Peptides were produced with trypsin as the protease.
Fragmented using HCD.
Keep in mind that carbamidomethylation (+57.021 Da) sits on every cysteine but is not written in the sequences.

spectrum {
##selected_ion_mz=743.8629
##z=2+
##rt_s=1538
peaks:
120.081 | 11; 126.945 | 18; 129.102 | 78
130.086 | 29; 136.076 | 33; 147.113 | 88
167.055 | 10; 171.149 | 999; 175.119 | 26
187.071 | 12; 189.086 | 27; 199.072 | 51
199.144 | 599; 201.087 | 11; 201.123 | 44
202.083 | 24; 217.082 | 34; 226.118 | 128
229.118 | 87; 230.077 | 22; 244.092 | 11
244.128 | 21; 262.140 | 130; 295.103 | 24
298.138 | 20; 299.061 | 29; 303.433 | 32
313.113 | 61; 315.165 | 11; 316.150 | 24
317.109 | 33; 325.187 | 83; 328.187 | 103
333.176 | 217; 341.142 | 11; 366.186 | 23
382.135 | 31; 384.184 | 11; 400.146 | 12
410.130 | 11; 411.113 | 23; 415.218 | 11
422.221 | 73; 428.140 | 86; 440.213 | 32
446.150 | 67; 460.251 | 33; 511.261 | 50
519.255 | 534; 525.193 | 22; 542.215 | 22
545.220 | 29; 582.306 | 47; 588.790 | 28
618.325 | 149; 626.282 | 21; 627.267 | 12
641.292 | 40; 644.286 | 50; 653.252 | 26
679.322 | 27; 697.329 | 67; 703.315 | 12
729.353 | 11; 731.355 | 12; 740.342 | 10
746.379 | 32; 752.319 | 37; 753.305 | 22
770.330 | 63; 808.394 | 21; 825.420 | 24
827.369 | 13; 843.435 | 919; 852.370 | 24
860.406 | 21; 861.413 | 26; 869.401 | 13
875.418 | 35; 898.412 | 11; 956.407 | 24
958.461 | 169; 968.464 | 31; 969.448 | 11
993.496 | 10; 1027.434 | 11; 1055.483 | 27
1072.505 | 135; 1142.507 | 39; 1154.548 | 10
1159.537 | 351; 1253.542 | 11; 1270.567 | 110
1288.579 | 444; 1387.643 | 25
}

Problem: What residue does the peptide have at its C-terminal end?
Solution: That is lysine (K).

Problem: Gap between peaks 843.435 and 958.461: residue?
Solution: A gap of 115.026 fits aspartate (D), residue mass 115.027.

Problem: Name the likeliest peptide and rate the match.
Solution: VVESNDPQVWADK
Probability correct: 0.99

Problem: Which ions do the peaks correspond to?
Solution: y1 = 147.113, y2 = 262.140, y3 = 333.176, y4 = 519.255, y5 = 618.325, y6 = 746.379, y7 = 843.435, y7++ = 422.221, y8 = 958.461, y9 = 1072.505, y10 = 1159.537, y11 = 1288.579, y12 = 1387.643, b2 = 199.144, b3 = 328.187, b4 = 415.218, b6 = 644.286, b8 = 869.401, b9 = 968.464, b10 = 1154.548, y1-H2O = 129.102, y1-NH3 = 130.086, y2-H2O = 244.128, y3-H2O = 315.165, y3-NH3 = 316.150, y6-NH3 = 729.353, y7-H2O = 825.420, y9-NH3 = 1055.483, y10-NH3 = 1142.507, y11-H2O = 1270.567, b6-H2O = 626.282, b6-NH3 = 627.267, b8-NH3 = 852.370, a2 = 171.149, int. AD = 187.071, int. ES-CO = 189.086, int. ES-H2O = 199.072, int. VE-CO = 201.123, int. SN = 202.083, int. ES = 217.082, int. PQ = 226.118, int. VE = 229.118, int. ND = 230.077, int. SND = 317.109, int. PQV = 325.187, int. DPQ = 341.142, int. DPQV = 440.213, int. ESND = 446.150, int. PQVWA = 582.306, int. PQVWAD = 697.329

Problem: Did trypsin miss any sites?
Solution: None.

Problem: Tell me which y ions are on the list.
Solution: y1, y2, y3, y4, y5, y6, y7, y8, y9, y10, y11 and y12.

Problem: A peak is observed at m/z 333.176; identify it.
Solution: Identity of m/z 333.176: y3 - the last 3 residues (ADK), charge 1+.